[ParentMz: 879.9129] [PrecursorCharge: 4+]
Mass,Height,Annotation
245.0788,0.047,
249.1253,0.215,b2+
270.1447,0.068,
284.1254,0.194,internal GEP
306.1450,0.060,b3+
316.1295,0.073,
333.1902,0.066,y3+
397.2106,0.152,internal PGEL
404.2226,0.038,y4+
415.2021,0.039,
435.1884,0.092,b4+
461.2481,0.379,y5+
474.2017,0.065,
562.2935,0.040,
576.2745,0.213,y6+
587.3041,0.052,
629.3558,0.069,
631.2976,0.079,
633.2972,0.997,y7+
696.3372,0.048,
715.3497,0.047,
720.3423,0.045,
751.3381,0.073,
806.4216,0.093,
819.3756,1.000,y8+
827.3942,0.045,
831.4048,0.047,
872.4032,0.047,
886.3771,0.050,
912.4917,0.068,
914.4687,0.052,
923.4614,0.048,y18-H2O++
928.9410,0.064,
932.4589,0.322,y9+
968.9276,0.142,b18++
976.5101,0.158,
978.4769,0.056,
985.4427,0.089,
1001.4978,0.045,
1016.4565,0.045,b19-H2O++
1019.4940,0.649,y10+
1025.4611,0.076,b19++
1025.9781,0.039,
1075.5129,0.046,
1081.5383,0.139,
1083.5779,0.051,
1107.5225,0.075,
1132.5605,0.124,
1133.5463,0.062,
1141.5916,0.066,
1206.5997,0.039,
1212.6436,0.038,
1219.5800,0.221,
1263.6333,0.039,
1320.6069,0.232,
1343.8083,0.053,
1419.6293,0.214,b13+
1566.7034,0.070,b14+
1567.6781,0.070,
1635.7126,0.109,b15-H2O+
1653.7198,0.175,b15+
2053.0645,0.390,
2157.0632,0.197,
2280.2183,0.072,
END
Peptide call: TFGEPSGSHQEYVFSPGELFTSLSLWGN(+0.98)GAGTR
Estimated confidence: very high
Elemental formula: C158H226N40O52
Calculated monoisotopic mass: 3515.6270 Da
Precursor error: -1.3 ppm
Bonds covered: 16 of 32
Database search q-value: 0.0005
Taxon: Danio rerio

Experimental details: Source organism: Danio rerio. Conditions of this sample: material: regenerating mandible tissue. The digestion used trypsin. Acquired on Q Exactive HF. The software merged each recognised isotope cluster into one peak at charge 1.